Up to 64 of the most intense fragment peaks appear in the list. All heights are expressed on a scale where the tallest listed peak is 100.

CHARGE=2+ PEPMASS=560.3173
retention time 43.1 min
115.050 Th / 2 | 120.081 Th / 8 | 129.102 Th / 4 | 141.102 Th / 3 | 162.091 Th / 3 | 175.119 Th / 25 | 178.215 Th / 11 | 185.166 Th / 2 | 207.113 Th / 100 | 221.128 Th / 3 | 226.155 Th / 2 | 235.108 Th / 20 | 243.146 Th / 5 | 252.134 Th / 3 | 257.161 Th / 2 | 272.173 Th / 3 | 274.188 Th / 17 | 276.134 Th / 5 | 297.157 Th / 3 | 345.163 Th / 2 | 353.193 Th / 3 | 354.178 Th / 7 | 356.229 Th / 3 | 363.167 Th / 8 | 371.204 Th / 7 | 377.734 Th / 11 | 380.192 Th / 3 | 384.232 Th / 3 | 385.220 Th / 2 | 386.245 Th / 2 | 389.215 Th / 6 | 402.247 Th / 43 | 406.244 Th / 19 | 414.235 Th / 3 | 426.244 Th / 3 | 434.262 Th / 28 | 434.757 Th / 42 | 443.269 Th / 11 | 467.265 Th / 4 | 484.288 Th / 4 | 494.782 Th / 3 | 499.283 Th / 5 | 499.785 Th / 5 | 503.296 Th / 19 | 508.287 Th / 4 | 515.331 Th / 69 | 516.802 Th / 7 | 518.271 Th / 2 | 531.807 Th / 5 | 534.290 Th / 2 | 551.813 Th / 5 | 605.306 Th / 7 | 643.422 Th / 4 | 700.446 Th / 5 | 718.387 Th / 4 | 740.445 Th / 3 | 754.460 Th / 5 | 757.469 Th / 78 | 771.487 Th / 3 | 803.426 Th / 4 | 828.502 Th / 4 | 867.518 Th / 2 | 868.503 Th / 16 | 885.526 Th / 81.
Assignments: 175.119 y1 +R, 274.188 y2 +V, 402.247 y3 +Q, 515.331 y4 +I, 757.469 y5 +K[GG], 885.526 y6 +Q, 443.269 y6++, 516.802 y7++ +F, 235.108 b2 +SF, 363.167 b3 +Q, 605.306 b4 +K[GG], 718.387 b5 +I, 257.161 y2-NH3, 385.220 y3-NH3, 740.445 y5-NH3, 868.503 y6-NH3, 434.757 y6-NH3++, 508.287 y7-NH3++, 207.113 a2, 276.134 internal FQ, 356.229 internal K[GG]I, 371.204 internal QK[GG], 484.288 internal QK[GG]I, 518.271 internal FQK[GG], 120.081 Imm-F
Putative peptide: SFQK[GG]IQVR (prob. 0.99)
Modifications: a diglycine remnant of ubiquitin on K4
Elemental formula: C49H82N16O14
Theoretical neutral mass: 1118.6196 Da
Precursor mass error: +0.4 ppm
Backbone bonds with an ion: 7 of 7
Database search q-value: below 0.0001
Taxon: Homo sapiens
Observed mass: 1118.620 Da
Order not shown by the fragments: none

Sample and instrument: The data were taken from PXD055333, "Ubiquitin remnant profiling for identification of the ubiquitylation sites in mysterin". The sample material stems from Homo sapiens. The sample: strain: HEK293T; material: cells; genotype: mysterin wild type overexpression; extract: K-ε-GG ubiquitin remnant peptide enrichment. Digestion: trypsin. Instrument: Orbitrap Fusion Lumos (fragmentation by HCD).